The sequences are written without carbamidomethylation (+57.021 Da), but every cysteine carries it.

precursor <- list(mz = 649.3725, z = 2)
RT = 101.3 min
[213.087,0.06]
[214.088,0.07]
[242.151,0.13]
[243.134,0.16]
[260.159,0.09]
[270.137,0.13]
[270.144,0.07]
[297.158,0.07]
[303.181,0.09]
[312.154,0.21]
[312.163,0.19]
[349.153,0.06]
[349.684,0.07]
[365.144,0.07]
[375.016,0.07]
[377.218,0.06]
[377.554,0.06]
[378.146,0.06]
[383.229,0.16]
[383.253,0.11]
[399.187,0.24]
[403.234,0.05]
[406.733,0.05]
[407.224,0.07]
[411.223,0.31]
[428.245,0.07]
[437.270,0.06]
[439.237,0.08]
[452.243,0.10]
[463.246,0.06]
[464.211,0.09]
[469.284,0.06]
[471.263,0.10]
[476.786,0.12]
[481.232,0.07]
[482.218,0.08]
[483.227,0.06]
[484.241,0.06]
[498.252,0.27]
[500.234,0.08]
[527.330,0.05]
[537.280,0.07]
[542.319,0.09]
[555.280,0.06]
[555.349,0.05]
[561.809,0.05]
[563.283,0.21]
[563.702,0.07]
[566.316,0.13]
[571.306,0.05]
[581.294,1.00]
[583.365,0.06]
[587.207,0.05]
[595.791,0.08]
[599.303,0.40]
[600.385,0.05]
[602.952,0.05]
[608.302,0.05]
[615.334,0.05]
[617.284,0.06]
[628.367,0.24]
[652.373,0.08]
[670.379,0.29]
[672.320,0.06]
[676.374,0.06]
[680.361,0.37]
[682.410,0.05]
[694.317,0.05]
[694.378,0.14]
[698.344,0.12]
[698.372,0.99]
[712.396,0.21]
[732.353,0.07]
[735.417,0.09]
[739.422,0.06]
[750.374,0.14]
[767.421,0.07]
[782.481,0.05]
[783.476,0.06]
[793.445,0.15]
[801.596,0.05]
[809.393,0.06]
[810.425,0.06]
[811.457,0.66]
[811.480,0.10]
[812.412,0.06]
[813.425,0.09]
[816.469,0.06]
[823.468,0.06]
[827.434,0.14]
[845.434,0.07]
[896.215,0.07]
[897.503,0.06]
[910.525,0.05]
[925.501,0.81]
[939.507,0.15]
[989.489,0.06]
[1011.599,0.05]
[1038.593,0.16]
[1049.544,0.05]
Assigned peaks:
260.16  y2 +QL
312.15  b3 +VPD
411.22  b4 +V
498.25  b5 +S
599.30  b6 +T
698.37  b7 +V
811.46  b8 +L
925.50  b9 +N
1038.59  b10 +L
242.15  y2-H2O
243.13  y2-NH3
682.41  y6-NH3
782.48  y7-H2O
581.29  b6-H2O
680.36  b7-H2O
793.45  b8-H2O
383.23  a4
571.31  a6
670.38  a7
897.50  a9
213.09  internal PD
399.19  internal PDVS
500.23  internal PDVST
Peptide call: VPDVSTVLNLQL
Match confidence: fairly confident
Next best: none found
Modifications: none
Molecular formula: C58H100N14O19
Calculated monoisotopic mass: 1296.7289 Da
Error: +1.2 ppm
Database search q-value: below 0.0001
Source protein: Uncharacterized protein C2F7.02c (SPAC2F7.02c, Q09695)
Residues: 314-325
Organism: Schizosaccharomyces pombe
Precursor neutral mass: 1296.730 Da
Stretches of unproven order: V1-D3, Q11-L12

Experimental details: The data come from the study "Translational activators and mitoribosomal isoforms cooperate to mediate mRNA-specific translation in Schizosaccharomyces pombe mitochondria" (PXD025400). The sample derives from Schizosaccharomyces pombe 927. Conditions of this sample: material: mitochondria; extract: anti-cMyc immunoprecipitate. Peptides were generated by digestion with trypsin. The instrument was timsTOF Pro.